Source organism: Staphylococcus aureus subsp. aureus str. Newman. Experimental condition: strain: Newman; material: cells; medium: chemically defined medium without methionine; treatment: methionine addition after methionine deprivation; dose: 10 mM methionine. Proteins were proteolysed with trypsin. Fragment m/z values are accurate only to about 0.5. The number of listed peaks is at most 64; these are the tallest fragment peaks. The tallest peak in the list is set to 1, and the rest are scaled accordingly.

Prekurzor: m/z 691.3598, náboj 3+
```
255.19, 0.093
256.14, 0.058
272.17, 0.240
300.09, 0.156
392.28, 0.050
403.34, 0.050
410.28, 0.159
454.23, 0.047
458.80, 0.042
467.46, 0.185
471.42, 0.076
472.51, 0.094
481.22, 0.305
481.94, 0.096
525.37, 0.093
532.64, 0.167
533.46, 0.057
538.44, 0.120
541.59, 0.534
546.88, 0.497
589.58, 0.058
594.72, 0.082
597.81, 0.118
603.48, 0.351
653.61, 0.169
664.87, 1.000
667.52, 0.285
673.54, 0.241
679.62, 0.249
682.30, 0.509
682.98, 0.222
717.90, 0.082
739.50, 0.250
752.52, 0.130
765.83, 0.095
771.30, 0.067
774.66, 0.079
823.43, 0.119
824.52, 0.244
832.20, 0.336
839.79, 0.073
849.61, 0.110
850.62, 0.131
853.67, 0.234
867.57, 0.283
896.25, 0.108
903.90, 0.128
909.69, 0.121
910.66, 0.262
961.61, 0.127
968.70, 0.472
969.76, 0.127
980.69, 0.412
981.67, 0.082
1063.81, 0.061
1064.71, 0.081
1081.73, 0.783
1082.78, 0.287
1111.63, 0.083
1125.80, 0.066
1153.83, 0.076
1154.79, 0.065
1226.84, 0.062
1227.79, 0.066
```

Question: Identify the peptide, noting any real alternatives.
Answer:
- GR[Label:13C(6)15N(4)]LEIMNHMLQTIDQPR[Label:13C(6)15N(4)] [99%]

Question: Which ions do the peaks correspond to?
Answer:
y3-H2O 392.28
y3 410.28
b8-H2O²⁺ 472.51
b8²⁺ 481.22
y4 525.37
b9²⁺ 546.88
b15³⁺ 597.81
b10²⁺ 603.48
b11²⁺ 667.52
y11²⁺ 682.30
b12²⁺ 717.90
y6 739.50
b13²⁺ 774.66
b7 824.52
b14²⁺ 832.20
y7-H2O 849.61
y7-NH3 850.62
y7 867.57
b15²⁺ 896.25
b8 961.61
y8 980.69
y8 isotope 981.67
y9 1111.63

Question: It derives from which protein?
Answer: Polyribonucleotide nucleotidyltransferase (pnp, A6QGH3), residues 533 to 549.

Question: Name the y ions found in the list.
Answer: y3, y4, y6, y7, y8, y9 and y11.

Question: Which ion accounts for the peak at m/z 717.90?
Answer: The m/z 717.90 peak is b12²⁺, meaning the first 12 residues (GRLEIMNHMLQT), charge 2+.